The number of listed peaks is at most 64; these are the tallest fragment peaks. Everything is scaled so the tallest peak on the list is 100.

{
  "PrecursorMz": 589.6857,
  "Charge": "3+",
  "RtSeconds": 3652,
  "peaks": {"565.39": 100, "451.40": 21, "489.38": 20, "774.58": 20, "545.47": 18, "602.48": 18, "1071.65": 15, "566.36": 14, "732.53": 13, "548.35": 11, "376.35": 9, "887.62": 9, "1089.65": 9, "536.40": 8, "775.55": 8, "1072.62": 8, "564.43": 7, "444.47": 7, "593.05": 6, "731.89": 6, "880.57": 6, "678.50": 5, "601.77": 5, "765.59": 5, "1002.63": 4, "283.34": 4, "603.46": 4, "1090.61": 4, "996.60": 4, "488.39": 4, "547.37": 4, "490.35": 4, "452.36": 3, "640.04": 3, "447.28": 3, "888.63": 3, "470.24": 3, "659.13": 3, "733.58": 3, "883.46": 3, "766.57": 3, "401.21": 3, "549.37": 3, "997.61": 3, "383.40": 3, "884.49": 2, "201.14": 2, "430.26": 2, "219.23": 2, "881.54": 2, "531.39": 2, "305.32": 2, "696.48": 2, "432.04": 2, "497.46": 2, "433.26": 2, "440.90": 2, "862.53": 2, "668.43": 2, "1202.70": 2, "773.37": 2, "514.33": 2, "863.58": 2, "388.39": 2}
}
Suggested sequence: (itraq8)-AILN(deam)GIDSINK(itraq8)
Confidence in the match: good, 95%
Close rivals: -
Chemical formula: C64[13C]14H135N19[15N]2O24
Calculated monoisotopic mass: 1766.0399 Da
Mass error: -2.6 ppm
Backbone bonds with an ion: 9 of 10
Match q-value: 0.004
Fragment annotation: b1 at 376.35, y5++ at 440.90, b6++ at 444.47, y1 at 451.40, y1 isotope at 452.36, b2 at 489.38, b2 isotope at 490.35, y6++ at 497.46, b8-H2O++ at 536.40, b8++ at 545.47, y2-H2O at 547.37, y2-NH3 at 548.35, y2-NH3 isotope at 549.37, y2 at 565.39, y2 isotope at 566.36, b3 at 602.48, b3 isotope at 603.46, y9++ at 640.04, y3 at 678.50, y10++ at 696.48, y4 at 765.59, y4 isotope at 766.57, b5 at 774.58, b5 isotope at 775.55, y5-H2O at 862.53, y5 at 880.57, y5 isotope at 881.54, b6 at 887.62, b6 isotope at 888.63, b7 at 1002.63, b8-H2O at 1071.65, b8 at 1089.65, b8 isotope at 1090.61, b9 at 1202.70

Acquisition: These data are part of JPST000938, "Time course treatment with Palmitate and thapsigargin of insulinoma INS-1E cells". The sample is from Rattus rattus. Sample details: material: INS-1E insulinoma cells; strain: INS-1E. Proteins were cut into peptides with trypsin. The spectra come from LTQ Orbitrap Velos, and fragmentation was by CID. Low-resolution MS/MS; allow 0.5 m/z on fragment masses.